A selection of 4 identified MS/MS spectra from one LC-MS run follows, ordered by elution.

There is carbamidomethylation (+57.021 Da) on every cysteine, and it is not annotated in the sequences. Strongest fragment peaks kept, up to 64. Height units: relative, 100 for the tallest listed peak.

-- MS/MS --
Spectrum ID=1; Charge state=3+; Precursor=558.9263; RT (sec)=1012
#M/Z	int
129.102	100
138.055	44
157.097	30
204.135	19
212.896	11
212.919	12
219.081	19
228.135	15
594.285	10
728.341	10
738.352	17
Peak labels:
a2	129.102
b2	157.097
y2	204.135
internal AM(+15.99)	219.081
y8	738.352
b3	228.135
First choice: GVAM(+15.99)NPVDHPHGGGEGK
Match confidence: 0.90

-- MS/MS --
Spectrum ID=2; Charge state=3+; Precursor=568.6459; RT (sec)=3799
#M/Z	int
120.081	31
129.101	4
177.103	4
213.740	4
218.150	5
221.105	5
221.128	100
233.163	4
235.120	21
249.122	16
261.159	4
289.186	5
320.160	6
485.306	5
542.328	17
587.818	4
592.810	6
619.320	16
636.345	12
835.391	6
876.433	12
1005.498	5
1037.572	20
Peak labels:
a2	221.128
F immonium	120.081
internal PH	235.120
y13	1037.572
y6	542.328
b2	249.122
y15^2	636.345
b3	320.160
y5	485.306
y2	218.150
y3	289.186
y14^2	587.818
y1-H2O	129.101
First choice: TFAIPHGGGGPGIGPVAAK
Match confidence: 0.99

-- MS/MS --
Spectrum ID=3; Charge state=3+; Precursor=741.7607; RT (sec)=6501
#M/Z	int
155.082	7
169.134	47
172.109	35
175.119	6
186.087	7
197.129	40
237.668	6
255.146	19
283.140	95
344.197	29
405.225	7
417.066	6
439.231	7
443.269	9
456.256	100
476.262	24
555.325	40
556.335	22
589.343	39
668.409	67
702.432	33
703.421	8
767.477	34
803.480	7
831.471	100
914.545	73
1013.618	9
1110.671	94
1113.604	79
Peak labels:
b8	831.471
y4	456.256
internal PGQ	283.140
y10	1110.671
b11	1113.604
y8	914.545
y6	668.409
internal PV-CO	169.134
y5	555.325
internal PV	197.129
b6	589.343
y7	767.477
b7	702.432
internal PVF	344.197
b5	476.262
y2-NH3	255.146
internal PVFV	443.269
y9	1013.618
internal GP	155.082
b4	405.225
y4-NH3	439.231
a8	803.480
internal GQ	186.087
y1	175.119
First choice: HGPIALIEPGQPVFVLVPSPR
Match confidence: 0.99

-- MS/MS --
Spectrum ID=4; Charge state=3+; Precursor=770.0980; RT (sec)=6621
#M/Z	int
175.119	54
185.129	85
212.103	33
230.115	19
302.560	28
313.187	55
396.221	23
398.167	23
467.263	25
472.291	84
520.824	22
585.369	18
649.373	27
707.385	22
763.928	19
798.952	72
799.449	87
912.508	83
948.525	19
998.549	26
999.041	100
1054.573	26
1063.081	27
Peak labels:
y14^2 iso1	799.449
b2	185.129
y4	472.291
y16^2	912.508
y14^2	798.952
b3	313.187
y1	175.119
internal QT-H2O	212.103
y11^2	649.373
y18^2	998.549
b5-H2O	467.263
b4-H2O	396.221
y8^2	520.824
internal QT	230.115
y5	585.369
First choice: AIQTANIALDAADRLWIPVTR
Match confidence: 0.90

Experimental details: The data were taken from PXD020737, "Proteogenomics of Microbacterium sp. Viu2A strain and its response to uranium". Biological source: Microbacterium sp. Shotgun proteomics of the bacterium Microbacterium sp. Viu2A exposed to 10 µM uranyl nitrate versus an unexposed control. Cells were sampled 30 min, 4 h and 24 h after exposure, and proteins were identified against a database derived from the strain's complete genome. Recorded for this sample: strain: Viu2A. The protein sample was treated with trypsin for digestion. Instrument for these spectra: Q Exactive HF.